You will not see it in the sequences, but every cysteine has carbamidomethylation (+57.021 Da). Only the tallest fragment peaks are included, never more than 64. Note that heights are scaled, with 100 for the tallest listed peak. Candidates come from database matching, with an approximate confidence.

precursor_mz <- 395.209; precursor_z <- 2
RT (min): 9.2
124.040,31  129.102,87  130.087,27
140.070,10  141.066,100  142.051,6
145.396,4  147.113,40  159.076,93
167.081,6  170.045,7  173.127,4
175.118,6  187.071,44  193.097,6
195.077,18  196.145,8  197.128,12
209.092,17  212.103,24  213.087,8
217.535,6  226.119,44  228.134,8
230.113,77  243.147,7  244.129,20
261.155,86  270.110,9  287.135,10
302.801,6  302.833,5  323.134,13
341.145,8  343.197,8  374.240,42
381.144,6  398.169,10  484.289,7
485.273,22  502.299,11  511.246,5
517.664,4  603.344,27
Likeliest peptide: GETQINK
Chance of being right: 99%
Modifications: none | Elemental formula: C32H56N10O13 | Calculated mass: 788.4028 Da | Matched intensity: 65% | Backbone bonds with an ion: 5 of 6
Fragment assignments:
124.040,31 [none]  129.102,87 [y1-H2O]  130.087,27 [y1-NH3]
140.070,10 [none]  141.066,100 [none]  142.051,6 [none]
145.396,4 [none]  147.113,40 [y1]  159.076,93 [a2]
167.081,6 [none]  170.045,7 [none]  173.127,4 [none]
175.118,6 [none]  187.071,44 [b2]  193.097,6 [none]
195.077,18 [none]  196.145,8 [none]  197.128,12 [none]
209.092,17 [none]  212.103,24 [TQ-H2O internal]  213.087,8 [none]
217.535,6 [none]  226.119,44 [none]  228.134,8 [IN internal]
230.113,77 [TQ internal]  243.147,7 [none]  244.129,20 [y2-NH3]
261.155,86 [y2]  270.110,9 [b3-H2O]  287.135,10 [none]
302.801,6 [none]  302.833,5 [none]  323.134,13 [none]
341.145,8 [none]  343.197,8 [TQI internal]  374.240,42 [y3]
381.144,6 [none]  398.169,10 [b4-H2O]  484.289,7 [y4-H2O]
485.273,22 [y4-NH3]  502.299,11 [y4]  511.246,5 [b5-H2O]
517.664,4 [none]  603.344,27 [y5]

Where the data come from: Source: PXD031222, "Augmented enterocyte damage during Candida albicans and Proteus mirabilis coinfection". The study covers Candida albicans and Proteus mirabilis HI4320. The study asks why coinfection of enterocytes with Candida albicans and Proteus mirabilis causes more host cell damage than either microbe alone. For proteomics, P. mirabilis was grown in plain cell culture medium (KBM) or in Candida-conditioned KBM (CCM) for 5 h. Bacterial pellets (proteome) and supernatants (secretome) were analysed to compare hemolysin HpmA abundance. Sample details: strain: HI4320; medium: KBM cell culture medium; treatment: none (unconditioned medium); time: 5 h. The protease here was trypsin. The measurements were made on Q Exactive HF.